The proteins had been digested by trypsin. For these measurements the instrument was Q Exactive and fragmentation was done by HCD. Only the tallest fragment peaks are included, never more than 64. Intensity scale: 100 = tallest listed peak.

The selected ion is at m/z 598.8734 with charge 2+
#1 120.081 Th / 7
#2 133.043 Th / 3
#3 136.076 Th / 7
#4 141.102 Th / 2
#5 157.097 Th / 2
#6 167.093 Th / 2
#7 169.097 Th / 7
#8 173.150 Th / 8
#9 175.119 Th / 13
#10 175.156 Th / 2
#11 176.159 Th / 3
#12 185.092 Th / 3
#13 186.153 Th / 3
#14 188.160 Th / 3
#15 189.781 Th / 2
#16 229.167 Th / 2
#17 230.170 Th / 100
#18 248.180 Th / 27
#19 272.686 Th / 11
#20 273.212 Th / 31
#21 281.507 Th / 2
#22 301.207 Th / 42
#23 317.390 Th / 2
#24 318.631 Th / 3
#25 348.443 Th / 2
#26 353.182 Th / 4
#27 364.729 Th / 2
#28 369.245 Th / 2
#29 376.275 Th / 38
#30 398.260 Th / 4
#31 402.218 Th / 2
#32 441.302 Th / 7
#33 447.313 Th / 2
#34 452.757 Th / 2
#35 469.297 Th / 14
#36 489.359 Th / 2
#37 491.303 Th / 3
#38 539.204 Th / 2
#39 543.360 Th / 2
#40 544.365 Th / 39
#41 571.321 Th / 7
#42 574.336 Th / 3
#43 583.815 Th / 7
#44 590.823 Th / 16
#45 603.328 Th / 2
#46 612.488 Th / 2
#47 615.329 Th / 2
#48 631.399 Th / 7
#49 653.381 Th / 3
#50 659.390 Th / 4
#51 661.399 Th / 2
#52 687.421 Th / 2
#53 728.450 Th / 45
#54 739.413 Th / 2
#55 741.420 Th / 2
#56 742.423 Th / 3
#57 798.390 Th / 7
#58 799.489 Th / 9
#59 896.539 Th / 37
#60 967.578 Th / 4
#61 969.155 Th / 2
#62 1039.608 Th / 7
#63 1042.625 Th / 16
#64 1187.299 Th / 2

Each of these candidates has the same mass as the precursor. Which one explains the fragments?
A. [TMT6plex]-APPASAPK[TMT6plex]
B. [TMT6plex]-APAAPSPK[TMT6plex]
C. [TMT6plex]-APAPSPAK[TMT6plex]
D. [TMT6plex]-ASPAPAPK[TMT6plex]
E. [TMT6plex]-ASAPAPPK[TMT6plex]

C ([TMT6plex]-APAPSPAK[TMT6plex]).

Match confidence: secure, 99%
Fragment assignments: 376.28 [y1], 447.31 [y2], 544.37 [y3], 631.40 [y4], 728.45 [y5], 364.73 [y5^2], 799.49 [y6], 896.54 [y7], 301.21 [b1], 398.26 [b2], 469.30 [b3], 653.38 [b5], 273.21 [a1], 441.30 [a3], 141.10 [internal-PA-CO], 157.10 [internal-PS-CO], 169.10 [internal-PA], 185.09 [internal-PS], 353.18 [internal-PAPS], 230.17 [cleaved tag]